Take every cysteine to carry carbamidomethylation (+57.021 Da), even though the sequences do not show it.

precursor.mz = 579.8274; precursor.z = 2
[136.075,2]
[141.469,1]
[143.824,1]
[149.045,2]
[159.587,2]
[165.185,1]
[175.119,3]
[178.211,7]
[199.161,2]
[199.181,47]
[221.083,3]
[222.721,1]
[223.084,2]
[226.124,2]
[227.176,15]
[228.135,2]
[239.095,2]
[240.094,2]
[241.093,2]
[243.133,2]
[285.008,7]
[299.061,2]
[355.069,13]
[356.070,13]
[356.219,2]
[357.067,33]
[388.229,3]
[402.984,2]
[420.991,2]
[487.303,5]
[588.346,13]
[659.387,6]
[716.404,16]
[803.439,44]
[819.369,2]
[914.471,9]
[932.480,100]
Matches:
* LIESGATVNVR, very high
Mods: none | Calculated mass: 1157.6404 Da | Backbone bonds with an ion: 8 of 10 | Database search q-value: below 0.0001 | Stretches of unproven order: N9-V10
Peak assignments:
| m/z | ion |
|---|---|
| 175.12 | y1 |
| 388.23 | y3 |
| 487.30 | y4 |
| 588.35 | y5 |
| 659.39 | y6 |
| 716.40 | y7 |
| 803.44 | y8 |
| 932.48 | y9 |
| 227.18 | b2 |
| 356.22 | b3 |
| 914.47 | y9-H2O |
| 199.18 | a2 |
| 243.13 | int IE |

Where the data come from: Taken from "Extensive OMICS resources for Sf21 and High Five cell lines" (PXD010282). Species in the dataset: Spodoptera frugiperda and Trichoplusia ni. Sample conditions: strain: High Five; material: cells; extract: tryptic peptides, high pH reversed-phase prefractionated; method: MaxQuant Andromeda peak list, HCD FTMS. Enzyme: trypsin. Fragment m/z values are singly charged equivalents where a charge could be assigned, and as recorded otherwise.